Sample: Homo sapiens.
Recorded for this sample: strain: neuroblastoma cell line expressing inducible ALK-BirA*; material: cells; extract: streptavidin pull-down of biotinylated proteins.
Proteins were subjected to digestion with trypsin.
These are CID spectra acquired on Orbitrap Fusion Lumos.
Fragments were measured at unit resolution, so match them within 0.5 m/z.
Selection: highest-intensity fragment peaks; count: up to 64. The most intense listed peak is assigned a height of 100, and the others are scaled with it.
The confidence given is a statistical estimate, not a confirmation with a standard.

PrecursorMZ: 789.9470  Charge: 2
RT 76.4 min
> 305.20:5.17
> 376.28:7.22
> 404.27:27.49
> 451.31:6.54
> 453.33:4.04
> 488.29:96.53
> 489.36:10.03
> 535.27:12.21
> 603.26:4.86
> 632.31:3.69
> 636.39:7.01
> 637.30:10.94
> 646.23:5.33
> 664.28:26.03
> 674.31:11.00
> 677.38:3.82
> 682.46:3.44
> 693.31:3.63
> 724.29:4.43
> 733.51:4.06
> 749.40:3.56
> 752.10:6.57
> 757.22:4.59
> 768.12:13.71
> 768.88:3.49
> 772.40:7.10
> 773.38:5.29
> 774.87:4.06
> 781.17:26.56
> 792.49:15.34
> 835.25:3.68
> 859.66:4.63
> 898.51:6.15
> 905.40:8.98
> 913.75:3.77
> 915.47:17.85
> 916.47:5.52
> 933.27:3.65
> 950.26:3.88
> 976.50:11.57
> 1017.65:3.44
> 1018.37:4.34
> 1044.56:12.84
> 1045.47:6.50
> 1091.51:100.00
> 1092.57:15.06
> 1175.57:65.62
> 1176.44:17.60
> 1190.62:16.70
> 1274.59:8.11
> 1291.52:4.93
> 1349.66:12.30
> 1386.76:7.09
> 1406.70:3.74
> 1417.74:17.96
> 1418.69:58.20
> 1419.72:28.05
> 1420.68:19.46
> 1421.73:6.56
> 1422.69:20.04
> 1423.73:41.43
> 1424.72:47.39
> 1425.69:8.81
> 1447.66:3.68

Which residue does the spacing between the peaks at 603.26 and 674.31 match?
They sit 71.05 apart, and that matches alanine (A) (residue mass 71.04).

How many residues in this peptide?
It contains 11 residues.

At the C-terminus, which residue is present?
Arginine, written R.

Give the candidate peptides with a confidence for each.
(+304.21)-VMEQLADVTLR
How sure: almost certain
Next best: none in contention

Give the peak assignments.
1091.51 b7+ | 488.29 y4+ | 1175.57 y10+ | 404.27 b1+ | 781.17 precursor-H2O++ | 664.28 b3+ | 915.47 y8+ | 1176.44 y10+ M+1 | 1190.62 b8+ | 792.49 b4+ | 1092.57 b7+ M+1 | 1044.56 y9+ | 535.27 b2+ | 976.50 b6+ | 674.31 y6+ | 489.36 y4+ M+1 | 905.40 b5+ | 1274.59 b9-NH3+ | 376.28 a1+ | 1386.76 b10-H2O+ | 636.39 a3+ | 1045.47 y9+ M+1 | 898.51 y8-NH3+ | 916.47 y8+ M+1 | 646.23 b3-H2O+ | 1291.52 b9+ | 603.26 y5+

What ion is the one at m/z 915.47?
The signal at m/z 915.47 is annotated y8+: the last 8 residues (QLADVTLR), charge 1+.